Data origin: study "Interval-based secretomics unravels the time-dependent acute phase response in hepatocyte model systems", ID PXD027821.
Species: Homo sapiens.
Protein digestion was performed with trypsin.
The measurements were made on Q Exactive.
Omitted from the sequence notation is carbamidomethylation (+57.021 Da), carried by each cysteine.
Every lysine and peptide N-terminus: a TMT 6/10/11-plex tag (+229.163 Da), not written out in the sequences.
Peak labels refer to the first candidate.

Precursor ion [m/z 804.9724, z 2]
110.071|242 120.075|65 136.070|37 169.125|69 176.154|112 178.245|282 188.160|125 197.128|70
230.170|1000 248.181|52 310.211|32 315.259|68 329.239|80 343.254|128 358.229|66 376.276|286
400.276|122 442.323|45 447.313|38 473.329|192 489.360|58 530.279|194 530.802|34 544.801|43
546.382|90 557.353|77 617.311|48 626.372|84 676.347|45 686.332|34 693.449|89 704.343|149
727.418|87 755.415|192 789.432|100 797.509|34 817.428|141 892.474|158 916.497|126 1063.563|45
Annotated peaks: {"376.276": "y1", "489.360": "y2", "546.382": "y3", "693.449": "y4", "358.229": "b1", "530.279": "b3", "617.311": "b4", "704.343": "b5", "817.428": "b6", "916.497": "b7", "1063.563": "b8", "686.332": "b5-H2O", "676.347": "a5", "789.432": "a6", "230.170": "tag ion"}
Best hit: QGDSSLVFGIK
Confidence in the match: 99%
Modifications: only the fixed ones
Chemical formula: C67[13C]8H123N15[15N]2O21
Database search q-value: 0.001
Source protein: DNA-directed RNA polymerase I subunit RPA2 (POLR1B, Q9H9Y6)